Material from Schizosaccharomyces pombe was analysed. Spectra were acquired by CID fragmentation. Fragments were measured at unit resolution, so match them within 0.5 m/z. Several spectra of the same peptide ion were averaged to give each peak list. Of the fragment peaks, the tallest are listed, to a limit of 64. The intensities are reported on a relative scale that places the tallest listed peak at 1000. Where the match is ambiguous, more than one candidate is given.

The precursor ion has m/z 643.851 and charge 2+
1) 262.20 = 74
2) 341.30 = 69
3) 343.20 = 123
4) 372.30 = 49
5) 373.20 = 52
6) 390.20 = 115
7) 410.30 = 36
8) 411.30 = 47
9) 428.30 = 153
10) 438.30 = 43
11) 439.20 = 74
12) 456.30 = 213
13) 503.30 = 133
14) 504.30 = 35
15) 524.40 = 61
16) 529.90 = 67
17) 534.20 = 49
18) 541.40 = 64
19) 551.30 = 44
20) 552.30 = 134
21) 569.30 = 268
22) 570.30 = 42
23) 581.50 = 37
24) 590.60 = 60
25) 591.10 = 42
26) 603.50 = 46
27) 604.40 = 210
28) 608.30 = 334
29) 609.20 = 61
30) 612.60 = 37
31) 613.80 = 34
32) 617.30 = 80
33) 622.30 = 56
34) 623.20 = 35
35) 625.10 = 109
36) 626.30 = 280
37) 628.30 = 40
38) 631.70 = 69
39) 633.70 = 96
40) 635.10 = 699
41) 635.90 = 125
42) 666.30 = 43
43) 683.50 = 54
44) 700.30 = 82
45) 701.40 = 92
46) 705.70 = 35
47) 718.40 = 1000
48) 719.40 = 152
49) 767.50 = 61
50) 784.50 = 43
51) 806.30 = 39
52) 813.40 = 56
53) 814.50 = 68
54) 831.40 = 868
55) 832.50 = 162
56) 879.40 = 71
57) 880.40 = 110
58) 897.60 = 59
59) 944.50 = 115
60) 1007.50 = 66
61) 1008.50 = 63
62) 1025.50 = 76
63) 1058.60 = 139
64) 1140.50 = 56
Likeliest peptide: LDNLINTLQDK (prob. 99%)
Modifications: none; Elemental formula: C55H95N15O20; Theoretical neutral mass: 1285.6878 Da; Share of listed intensity explained: 74%; Backbone bonds with an ion: 9 of 10; Protein: U3 small nucleolar RNA-associated protein 10 (utp10, O60179); Residues whose order the peaks leave open: L1-D2
Fragment matches: 718.40 is y6, 831.40 is y7, 635.10 is precursor-18^2, 569.30 is b5, 456.30 is b4, 604.40 is y5, 832.50 is y7 iso1, 428.30 is a4, 719.40 is y6 iso1, 1058.60 is y9, 552.30 is b5-17, 503.30 is y4, 343.20 is b3, 390.20 is y3, 944.50 is y8, 880.40 is b8-17, 701.40 is y6-17, 700.30 is y6-18, 1025.50 is b9, 262.20 is y2, 439.20 is b4-17, 814.50 is y7-17, 529.90 is y9^2, 1007.50 is b9-18, 767.50 is b7-17, 897.60 is b8, 1140.50 is b10, 813.40 is y7-18, 683.50 is b6, 373.20 is y3-17, 372.30 is y3-18, 551.30 is b5-18, 438.30 is b4-18, 666.30 is b6-17, 784.50 is b7, 570.30 is b5 iso1, 504.30 is y4 iso1